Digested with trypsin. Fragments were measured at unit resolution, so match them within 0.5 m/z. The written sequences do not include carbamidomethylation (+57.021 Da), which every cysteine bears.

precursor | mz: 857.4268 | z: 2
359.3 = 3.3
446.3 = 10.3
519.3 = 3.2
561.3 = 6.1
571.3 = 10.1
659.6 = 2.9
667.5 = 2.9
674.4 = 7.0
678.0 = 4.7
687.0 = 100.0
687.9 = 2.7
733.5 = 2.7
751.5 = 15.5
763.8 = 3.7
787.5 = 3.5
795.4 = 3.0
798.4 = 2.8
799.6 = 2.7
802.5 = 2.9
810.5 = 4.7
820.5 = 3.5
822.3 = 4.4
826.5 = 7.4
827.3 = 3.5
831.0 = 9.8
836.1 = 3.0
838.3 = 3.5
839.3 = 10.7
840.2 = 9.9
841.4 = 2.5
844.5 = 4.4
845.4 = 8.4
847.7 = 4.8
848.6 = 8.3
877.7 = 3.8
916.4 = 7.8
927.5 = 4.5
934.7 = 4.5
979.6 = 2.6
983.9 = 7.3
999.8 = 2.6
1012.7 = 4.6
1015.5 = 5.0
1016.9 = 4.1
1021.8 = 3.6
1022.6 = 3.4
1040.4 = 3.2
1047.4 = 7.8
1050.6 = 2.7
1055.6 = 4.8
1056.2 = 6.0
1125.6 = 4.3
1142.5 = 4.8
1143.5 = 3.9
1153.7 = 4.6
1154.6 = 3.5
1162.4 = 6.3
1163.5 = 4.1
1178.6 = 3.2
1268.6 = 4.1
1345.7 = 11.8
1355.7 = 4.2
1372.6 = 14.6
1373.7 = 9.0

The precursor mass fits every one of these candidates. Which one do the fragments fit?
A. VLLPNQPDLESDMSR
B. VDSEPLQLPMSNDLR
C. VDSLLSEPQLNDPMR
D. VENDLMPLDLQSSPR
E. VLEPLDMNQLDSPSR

Candidate E.

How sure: 0.99
Interpreted peaks: 359.3 [y3], 446.3 [y4], 561.3 [y5], 674.4 [y6], 802.5 [y7], 916.4 [y8], 1047.4 [y9], 1162.4 [y10], 1372.6 [y12], 687.0 [y12²⁺], 751.5 [y13²⁺], 798.4 [b7], 1040.4 [b9], 1153.7 [b10], 1268.6 [b11], 1022.6 [b9-H2O], 1125.6 [a10], 848.6 [precursor-H2O²⁺], 1154.6 [b10 13C], 1163.5 [y10 13C], 1373.7 [y12 13C]